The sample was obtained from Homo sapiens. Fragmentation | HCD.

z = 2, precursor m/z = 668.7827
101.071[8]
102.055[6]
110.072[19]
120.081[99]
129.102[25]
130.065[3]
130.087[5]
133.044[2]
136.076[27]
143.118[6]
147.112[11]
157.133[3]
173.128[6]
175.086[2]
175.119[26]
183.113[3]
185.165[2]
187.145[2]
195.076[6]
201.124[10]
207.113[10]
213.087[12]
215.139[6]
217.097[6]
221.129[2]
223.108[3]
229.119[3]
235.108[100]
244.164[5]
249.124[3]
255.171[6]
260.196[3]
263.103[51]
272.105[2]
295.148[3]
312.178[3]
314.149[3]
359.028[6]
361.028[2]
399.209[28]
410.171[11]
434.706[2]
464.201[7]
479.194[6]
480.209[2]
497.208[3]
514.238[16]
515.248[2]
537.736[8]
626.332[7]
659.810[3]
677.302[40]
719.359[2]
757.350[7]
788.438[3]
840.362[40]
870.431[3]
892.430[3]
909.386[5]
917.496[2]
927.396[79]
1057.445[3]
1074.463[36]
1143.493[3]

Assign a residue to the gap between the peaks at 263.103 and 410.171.
For a gap of 147.068, the match is phenylalanine (F), with residue mass 147.068.

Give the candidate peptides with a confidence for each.
#1 DFFSYYDSHR	high

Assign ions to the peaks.
110.072 is immonium H | 120.081 is immonium F | 136.076 is immonium Y | 175.119 is y1+ | 235.108 is a2+ | 263.103 is b2+ | 295.148 is y2-NH3+ | 312.178 is y2+ | 399.209 is y3+ | 410.171 is b3+ | 464.201 is y7++ | 479.194 is b4-H2O+ | 497.208 is b4+ | 514.238 is y4+ | 537.736 is y8++ | 677.302 is y5+ | 840.362 is y6+ | 909.386 is y7-H2O+ | 927.396 is y7+ | 1057.445 is y8-NH3+ | 1074.463 is y8+

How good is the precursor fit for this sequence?
The theoretical value, m/z 668.7833, yields a relative error of -0.9 ppm.

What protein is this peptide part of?
Nuclear pore complex protein Nup205 (NUP205, Q92621), residues 1825 to 1834.